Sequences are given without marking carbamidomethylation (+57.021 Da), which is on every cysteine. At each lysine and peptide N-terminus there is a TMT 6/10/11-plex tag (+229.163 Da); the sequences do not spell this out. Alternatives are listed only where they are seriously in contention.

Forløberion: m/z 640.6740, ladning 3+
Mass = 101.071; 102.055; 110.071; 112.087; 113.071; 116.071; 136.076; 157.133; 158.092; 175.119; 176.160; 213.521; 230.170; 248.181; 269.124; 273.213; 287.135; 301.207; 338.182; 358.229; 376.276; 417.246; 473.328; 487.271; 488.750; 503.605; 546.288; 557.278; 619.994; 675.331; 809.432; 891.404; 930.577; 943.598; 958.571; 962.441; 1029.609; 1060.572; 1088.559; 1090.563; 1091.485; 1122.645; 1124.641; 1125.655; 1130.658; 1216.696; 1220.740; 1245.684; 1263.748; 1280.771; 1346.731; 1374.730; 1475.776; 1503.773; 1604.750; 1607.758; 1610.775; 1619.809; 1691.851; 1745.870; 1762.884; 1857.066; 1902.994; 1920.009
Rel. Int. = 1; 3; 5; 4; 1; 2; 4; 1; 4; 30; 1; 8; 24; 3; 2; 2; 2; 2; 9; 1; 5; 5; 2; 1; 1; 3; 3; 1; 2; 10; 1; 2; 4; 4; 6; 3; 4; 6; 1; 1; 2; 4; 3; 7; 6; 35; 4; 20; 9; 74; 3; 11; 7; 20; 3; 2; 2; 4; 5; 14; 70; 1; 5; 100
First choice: AGNKEATDEELER - 0.99
Formula: C74[13C]8H136N20[15N]2O30 | Mass error: -0.0 ppm | Matched intensity: 48% | Cleavages seen: 10 of 12 | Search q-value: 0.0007 | From protein: Cullin-4A (CUL4A, Q13619) | Position in protein: 419-431 | Species: Homo sapiens
What each peak is:
mz,ion
102.055,imm(E)
112.087,imm(R-NH3)
158.092,y1-NH3
175.119,y1
230.170,intact tag
273.213,a1
287.135,y2-NH3
301.207,b1
358.229,b2
417.246,y3
546.288,y4
675.331,y5
891.404,y7
930.577,a5
958.571,b5
962.441,y8
1029.609,b6
1091.485,y9
1130.658,b7
1245.684,b8
1346.731,a9
1374.730,b9
1475.776,a10
1503.773,b10
1619.809,y12
1920.009,precursor

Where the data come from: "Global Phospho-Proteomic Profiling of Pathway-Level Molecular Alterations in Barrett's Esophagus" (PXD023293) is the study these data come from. Species of origin: Homo sapiens. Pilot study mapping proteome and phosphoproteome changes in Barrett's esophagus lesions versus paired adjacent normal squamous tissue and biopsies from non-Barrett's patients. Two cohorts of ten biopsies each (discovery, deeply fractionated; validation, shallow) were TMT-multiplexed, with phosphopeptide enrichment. Sample details: material: esophageal biopsy; multiplexed: Barrett's esophagus, paired adjacent normal and non-Barrett's control biopsies. Protein digestion was performed with trypsin. Which instrument? Q Exactive HF-X. Multiply charged fragments may be listed at their singly charged m/z, since the data were charge-deconvoluted.